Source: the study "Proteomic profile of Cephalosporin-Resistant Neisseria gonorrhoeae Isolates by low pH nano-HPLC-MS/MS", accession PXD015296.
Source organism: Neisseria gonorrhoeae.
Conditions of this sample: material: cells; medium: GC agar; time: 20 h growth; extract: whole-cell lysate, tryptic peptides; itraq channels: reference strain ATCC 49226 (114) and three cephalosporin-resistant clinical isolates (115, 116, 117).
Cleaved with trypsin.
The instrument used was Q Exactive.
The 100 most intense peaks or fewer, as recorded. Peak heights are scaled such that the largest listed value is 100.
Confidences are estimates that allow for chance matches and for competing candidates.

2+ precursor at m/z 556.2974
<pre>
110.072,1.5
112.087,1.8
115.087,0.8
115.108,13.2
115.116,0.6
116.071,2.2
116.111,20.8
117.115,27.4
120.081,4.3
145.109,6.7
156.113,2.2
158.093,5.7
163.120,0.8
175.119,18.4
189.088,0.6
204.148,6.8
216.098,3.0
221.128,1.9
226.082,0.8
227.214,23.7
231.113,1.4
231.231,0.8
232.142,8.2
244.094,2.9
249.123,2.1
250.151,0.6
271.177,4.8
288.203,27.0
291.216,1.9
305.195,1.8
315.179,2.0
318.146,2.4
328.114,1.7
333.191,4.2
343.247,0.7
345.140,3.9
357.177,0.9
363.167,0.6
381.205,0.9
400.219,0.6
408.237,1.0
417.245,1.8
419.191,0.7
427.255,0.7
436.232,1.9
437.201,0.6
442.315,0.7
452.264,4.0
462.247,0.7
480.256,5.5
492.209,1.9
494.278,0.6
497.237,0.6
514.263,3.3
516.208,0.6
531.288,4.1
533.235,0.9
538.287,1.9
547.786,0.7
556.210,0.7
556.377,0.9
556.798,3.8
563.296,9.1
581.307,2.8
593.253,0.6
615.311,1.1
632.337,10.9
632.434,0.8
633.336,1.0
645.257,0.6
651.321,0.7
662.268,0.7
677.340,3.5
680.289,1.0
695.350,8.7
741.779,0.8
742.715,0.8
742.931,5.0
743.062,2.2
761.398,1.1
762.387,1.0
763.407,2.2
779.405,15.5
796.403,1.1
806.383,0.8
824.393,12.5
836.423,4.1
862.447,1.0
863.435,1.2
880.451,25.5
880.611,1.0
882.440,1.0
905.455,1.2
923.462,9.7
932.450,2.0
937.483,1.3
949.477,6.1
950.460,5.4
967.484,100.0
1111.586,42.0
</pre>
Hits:
- (+144.10)-STFTNELR 99%
Mods: an iTRAQ 4-plex tag on the N-terminus
Monoisotopic mass: 1110.5791 Da
Precursor mass error: +1.0 ppm
Backbone bonds with an ion: 7 of 7
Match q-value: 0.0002
Observed mass: 1110.580 Da
Stretches of unproven order: none
Peak identities:
- y1, 175.12
- y2, 288.20
- y3, 417.25
- y4, 531.29
- y5, 632.34
- y6, 779.41
- y7, 880.45
- b1, 232.14
- b2, 333.19
- b3, 480.26
- b4, 581.31
- b5, 695.35
- b6, 824.39
- b7, 937.48
- y1-17, 158.09
- y2-17, 271.18
- y3-17, 400.22
- y4-17, 514.26
- y5-17, 615.31
- y6-18, 761.40
- y6-17, 762.39
- y6-18^2, 381.21
- y7-18, 862.45
- y7-17, 863.44
- b2-18, 315.18
- b3-18, 462.25
- b4-18, 563.30
- b5-18, 677.34
- b6-18, 806.38
- a1, 204.15
- a2, 305.20
- a3, 452.26
- parent-17^2, 547.79
- parent, 1111.59
- int TN, 216.10
- int TF-28, 221.13
- int NE-18, 226.08
- int TF-18, 231.11
- int NE, 244.09
- int TF, 249.12
- int TNE, 345.14
- int NEL, 357.18
- int FTN, 363.17
- int FTNE, 492.21
- R-17 immonium, 112.09
- F immonium, 120.08
- intact tag, 145.11
- tag reporter, 115.11
- tag reporter, 115.12
- tag reporter, 116.11
- tag reporter, 117.12
- y5+i, 633.34